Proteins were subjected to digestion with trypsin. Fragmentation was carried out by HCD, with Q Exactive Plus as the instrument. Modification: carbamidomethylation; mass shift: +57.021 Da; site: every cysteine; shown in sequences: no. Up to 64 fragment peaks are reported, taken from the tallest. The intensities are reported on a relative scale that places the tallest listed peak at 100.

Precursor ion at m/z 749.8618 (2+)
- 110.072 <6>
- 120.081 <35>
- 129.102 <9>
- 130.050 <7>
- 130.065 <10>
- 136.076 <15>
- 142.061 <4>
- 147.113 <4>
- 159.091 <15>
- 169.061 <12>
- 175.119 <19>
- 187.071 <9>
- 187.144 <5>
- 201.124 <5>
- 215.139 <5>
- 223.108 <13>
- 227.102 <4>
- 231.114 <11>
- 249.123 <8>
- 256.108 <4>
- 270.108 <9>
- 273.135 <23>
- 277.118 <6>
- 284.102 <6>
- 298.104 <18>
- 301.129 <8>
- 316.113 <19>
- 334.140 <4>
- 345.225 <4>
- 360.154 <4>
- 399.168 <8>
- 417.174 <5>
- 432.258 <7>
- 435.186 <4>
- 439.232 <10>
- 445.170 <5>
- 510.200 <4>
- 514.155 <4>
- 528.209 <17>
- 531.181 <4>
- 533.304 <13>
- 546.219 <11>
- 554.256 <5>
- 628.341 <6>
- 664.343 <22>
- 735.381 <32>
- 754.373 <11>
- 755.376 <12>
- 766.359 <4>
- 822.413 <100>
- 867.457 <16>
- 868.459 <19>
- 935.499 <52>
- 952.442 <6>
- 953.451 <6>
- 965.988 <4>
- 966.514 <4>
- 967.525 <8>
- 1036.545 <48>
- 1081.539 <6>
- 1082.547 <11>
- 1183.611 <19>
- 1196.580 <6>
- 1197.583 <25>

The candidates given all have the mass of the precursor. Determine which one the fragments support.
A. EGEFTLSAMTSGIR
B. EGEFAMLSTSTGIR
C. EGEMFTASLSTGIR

A; EGEFTLSAMTSGIR. Matching the b and y ions to the spectrum gives 12 for A, 7 for B and 6 for C.

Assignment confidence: 0.99
Interpreted peaks:
175.119: y1
345.225: y3
432.258: y4
533.304: y5
664.343: y6
735.381: y7
822.413: y8
935.499: y9
1036.545: y10
1183.611: y11
187.071: b2
316.113: b3
169.061: b2-H2O
298.104: b3-H2O
445.170: b4-H2O
546.219: b5-H2O
187.144: internal-TL-CO
201.124: internal-LS
215.139: internal-TL
231.114: internal-FT-H2O
249.123: internal-FT
277.118: internal-EF
334.140: internal-GEF
435.186: internal-GEFT
120.081: Imm-F